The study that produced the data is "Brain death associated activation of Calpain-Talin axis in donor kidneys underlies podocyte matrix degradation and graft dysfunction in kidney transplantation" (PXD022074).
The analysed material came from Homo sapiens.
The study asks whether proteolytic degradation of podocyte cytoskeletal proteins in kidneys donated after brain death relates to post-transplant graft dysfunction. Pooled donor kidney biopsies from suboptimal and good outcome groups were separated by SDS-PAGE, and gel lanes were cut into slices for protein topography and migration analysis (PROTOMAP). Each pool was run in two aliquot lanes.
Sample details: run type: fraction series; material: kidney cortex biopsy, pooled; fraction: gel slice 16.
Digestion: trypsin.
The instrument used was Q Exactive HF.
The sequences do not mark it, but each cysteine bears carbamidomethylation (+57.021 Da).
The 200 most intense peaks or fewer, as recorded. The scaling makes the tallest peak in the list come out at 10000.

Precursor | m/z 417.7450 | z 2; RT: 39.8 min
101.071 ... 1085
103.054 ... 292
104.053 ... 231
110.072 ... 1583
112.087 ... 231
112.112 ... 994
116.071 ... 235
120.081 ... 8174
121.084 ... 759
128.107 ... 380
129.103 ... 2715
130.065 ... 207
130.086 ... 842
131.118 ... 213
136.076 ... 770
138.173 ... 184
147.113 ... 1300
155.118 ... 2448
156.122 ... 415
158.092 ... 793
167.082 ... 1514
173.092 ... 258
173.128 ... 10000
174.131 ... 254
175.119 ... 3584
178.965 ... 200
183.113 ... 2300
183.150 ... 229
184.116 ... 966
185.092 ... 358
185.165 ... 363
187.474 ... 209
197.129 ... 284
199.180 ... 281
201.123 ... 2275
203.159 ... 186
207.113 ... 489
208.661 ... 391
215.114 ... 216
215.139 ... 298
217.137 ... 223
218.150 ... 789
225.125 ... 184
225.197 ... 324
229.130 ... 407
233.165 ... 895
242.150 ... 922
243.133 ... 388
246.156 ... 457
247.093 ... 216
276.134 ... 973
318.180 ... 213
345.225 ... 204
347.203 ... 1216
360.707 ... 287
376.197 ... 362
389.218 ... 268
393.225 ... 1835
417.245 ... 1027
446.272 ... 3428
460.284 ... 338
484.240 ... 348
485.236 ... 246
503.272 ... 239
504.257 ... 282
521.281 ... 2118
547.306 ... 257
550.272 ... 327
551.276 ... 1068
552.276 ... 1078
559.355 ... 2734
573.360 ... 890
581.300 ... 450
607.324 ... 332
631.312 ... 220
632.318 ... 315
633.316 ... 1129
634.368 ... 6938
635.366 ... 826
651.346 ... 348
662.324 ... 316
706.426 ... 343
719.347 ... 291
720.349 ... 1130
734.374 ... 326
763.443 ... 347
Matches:
1. AGFLVTAR: 99%
Theoretical neutral mass: 833.4759 Da
Precursor error: -0.6 ppm
Matched intensity: 29%
Bond coverage: 7 of 7
Protein: SH3 domain-containing YSC84-like protein 1 (SH3YL1, Q96HL8)
Neutral mass: 833.475 Da
Stretches of unproven order: none
Peak annotations: y1 (175.119), y2 (246.156), y3 (347.203), y4 (446.272), y5 (559.355), y6 (706.426), y7 (763.443), b3 (276.134), b4 (389.218), y1-NH3 (158.092), y2-NH3 (229.130), a2 (101.071), GFL internal (318.180), immonium R-NH3 (112.087), immonium F (120.081), immonium F iso1 (121.084)